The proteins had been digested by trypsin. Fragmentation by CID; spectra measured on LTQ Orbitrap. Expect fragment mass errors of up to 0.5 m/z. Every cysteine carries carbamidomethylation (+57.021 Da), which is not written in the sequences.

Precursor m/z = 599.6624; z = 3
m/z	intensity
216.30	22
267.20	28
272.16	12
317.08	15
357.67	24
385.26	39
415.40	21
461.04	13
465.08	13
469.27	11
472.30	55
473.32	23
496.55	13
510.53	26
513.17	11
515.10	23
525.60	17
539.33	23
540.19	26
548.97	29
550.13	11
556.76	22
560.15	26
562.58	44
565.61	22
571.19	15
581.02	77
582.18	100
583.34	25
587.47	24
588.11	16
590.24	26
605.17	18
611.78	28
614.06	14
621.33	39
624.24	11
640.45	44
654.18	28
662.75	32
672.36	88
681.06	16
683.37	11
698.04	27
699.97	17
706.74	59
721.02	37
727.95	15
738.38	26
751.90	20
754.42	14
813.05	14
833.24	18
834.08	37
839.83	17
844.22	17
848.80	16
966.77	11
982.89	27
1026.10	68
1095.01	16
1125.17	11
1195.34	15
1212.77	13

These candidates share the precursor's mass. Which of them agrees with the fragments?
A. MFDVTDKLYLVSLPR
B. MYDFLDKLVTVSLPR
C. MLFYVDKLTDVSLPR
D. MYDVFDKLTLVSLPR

Candidate B, MYDFLDKLVTVSLPR.

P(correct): 99%
Assigned peaks:
m/z 272.16: y2
m/z 385.26: y3
m/z 472.30: y4
m/z 473.32: y4 isotope
m/z 571.19: y5
m/z 614.06: b10²⁺
m/z 621.33: y11²⁺
m/z 672.36: y6
m/z 698.04: b12-H2O²⁺
m/z 706.74: b12²⁺
m/z 751.90: y13²⁺
m/z 754.42: b13-H2O²⁺ or y7-NH3